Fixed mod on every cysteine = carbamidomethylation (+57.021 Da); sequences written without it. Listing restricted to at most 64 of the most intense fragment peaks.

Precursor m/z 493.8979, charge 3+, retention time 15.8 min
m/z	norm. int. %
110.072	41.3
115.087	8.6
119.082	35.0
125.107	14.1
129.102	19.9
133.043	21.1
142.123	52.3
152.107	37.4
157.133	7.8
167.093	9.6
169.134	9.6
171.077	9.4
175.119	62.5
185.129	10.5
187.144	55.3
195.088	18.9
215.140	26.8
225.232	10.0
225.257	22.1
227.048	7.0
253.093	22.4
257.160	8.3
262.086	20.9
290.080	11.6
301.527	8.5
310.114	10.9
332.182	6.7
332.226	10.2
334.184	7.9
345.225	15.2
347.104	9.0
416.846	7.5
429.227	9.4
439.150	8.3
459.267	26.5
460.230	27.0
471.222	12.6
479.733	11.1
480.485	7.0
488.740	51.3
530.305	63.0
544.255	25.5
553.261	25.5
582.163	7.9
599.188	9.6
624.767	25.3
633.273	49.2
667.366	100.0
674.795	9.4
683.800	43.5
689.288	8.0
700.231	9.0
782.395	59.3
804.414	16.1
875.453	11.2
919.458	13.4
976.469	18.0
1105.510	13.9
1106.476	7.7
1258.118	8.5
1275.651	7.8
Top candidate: LTCEGHDHANAVR
Probability: 0.99
Modifications: only the fixed ones
Elemental formula: C59H94N22O21S
Error: +2.3 ppm
Intensity explained: 69%
Bond coverage: 11 of 12
Protein match: Pyruvate carboxylase (OGH68_01335, A0ABY6HZW2)
Taxon: Streptomyces peucetius
Order taken from the database: A11-V12
Annotated peaks: {"Imm-H": 110.072, "Imm-C(cam)": 133.043, "int. GH-CO": 167.093, "y1": 175.119, "a2": 187.144, "int. GH": 195.088, "b2": 215.140, "int. HD": 253.093, "y2-NH3": 257.160, "int. TC": 262.086, "int. CE": 290.080, "int. GHD": 310.114, "y6++": 334.184, "y3": 345.225, "int. CEG": 347.104, "y4": 459.267, "y8++": 460.230, "y9-H2O++": 479.733, "y9++": 488.740, "y5": 530.305, "y10-H2O++": 544.255, "y10++": 553.261, "y11-NH3++": 624.767, "y11++": 633.273, "y6": 667.366, "y12-H2O++": 674.795, "y12++": 683.800, "y7": 782.395, "y8": 919.458, "y9": 976.469, "y10": 1105.510}

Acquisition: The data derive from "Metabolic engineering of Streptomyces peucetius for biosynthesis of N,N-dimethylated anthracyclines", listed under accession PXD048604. Sample source (organism): Streptomyces peucetius subsp. caesius. Protease: trypsin. MS2 spectra: HCD, acquired on Q Exactive HF.